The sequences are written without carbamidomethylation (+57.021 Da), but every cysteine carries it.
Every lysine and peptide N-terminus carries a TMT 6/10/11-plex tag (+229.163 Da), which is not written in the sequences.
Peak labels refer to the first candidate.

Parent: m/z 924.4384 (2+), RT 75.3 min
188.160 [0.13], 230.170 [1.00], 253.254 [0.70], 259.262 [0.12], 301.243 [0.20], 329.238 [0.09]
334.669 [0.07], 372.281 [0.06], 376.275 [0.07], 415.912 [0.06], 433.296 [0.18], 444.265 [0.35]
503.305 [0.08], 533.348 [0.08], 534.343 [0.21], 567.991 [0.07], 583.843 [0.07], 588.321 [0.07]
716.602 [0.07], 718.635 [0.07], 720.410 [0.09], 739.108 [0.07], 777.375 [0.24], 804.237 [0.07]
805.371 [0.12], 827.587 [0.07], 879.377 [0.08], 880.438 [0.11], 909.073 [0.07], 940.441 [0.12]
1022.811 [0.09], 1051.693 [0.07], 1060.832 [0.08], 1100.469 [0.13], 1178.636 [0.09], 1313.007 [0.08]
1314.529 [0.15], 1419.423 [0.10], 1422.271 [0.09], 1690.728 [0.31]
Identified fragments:
376.275	y1
433.296	y2
534.343	y3
720.410	y5
880.438	y6
329.238	b1
444.265	b2
588.321	b4
805.371	b6
1314.529	b10
301.243	a1
503.305	a3
777.375	a6
230.170	intact tag
Peptide matches:
  VN[Deamidated]SGGCYCADTGK | 0.99
Modifications: deamidation on N2; Theoretical neutral mass: 1846.8595 Da; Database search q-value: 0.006; Protein: C1q domain-containing protein (MGAL_10B068460, A0A8B6BRR3); Protein positions: 129-141; Species: Mytilus galloprovincialis; Precursor neutral mass: 1846.862 Da

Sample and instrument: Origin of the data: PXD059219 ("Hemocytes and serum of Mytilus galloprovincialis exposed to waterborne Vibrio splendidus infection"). The sample was obtained from Mytilus galloprovincialis. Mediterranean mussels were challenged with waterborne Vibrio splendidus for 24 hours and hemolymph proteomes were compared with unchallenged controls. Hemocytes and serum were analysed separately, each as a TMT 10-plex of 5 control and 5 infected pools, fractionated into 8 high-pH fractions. Protein digestion was performed with trypsin. The experiment used LTQ Orbitrap Elite as its mass spectrometer.